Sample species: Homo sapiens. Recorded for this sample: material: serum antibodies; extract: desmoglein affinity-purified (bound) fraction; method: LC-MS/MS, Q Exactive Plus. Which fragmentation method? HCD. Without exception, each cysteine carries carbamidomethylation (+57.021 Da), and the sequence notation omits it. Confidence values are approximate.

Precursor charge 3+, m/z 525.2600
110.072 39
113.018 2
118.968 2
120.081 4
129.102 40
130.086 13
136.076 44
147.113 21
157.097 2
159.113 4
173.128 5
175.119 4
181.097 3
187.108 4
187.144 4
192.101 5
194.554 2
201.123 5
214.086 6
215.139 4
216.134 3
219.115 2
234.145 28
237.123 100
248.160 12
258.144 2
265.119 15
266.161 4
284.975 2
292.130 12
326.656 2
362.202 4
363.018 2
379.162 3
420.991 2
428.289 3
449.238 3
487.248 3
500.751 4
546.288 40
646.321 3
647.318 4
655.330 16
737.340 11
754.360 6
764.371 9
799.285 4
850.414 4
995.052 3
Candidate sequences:
* YTPSLVN[Deamidated]YWSQSK [0.45]
* YTPSLVNYWSQSK selected as M+1 [0.20]
* other [0.35]
A deamidated peptide is hard to tell from a heavier isotope of the unmodified one.
Measured neutral mass: 1572.758 Da
Interpreted peaks for the first candidate: 129.102 is y1-H2O; 130.086 is y1-NH3; 136.076 is Imm-Y; 147.113 is y1; 173.128 is SL-CO internal; 201.123 is SL internal; 216.134 is y2-H2O; 234.145 is y2; 237.123 is a2; 265.119 is b2; 362.202 is y3; 449.238 is y4; 646.321 is y11-H2O 2+; 655.330 is y11 2+